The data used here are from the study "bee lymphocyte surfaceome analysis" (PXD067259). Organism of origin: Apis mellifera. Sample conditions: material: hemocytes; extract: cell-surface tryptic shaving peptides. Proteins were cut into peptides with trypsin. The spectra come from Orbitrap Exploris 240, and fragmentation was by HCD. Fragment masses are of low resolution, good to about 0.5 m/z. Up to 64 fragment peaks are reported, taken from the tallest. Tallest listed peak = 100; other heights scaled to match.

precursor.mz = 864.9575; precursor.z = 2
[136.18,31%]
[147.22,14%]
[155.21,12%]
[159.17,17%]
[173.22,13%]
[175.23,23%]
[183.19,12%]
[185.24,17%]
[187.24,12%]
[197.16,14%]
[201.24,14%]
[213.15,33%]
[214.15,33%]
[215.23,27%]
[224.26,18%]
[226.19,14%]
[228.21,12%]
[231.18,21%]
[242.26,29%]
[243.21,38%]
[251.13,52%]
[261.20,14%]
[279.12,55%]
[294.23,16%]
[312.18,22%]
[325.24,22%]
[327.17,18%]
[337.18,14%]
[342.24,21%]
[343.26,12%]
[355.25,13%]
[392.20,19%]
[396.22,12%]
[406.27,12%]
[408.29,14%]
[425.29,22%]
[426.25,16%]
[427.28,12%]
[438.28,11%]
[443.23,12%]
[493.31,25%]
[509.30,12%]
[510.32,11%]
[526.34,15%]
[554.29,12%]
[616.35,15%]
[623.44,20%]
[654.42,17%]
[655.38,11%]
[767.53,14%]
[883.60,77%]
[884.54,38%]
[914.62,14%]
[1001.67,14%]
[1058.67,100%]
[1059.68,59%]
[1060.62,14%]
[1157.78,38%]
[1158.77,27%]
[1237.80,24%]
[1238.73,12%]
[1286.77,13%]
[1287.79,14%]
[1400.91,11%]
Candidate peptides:
#1 ETVNQVGSFIQTHLR - firm
Mass error: +2.9 ppm | Backbone bonds with an ion: 9 of 14 | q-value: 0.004 | Observed mass: 1727.900 Da | Order taken from the database: E1-T2, V3-Q5, I10-Q11, H13-L14
Peak assignments:
- 1058.67: y_9
- 1059.68: y_9 isotope
- 1157.78: y_10
- 213.15: b_2-H2O
- 1158.77: y_10 isotope
- 175.23: y_1
- 425.29: y_3
- 312.18: b_3-H2O
- 231.18: b_2
- 654.42: y_5 or b_6-NH3
- 526.34: y_4
- 1287.79: b_12-NH3
- 408.29: y_3-NH3
- 914.62: y_7
- 1001.67: y_8
- 767.53: y_6
- 1286.77: b_12-H2O
- 554.29: b_5-H2O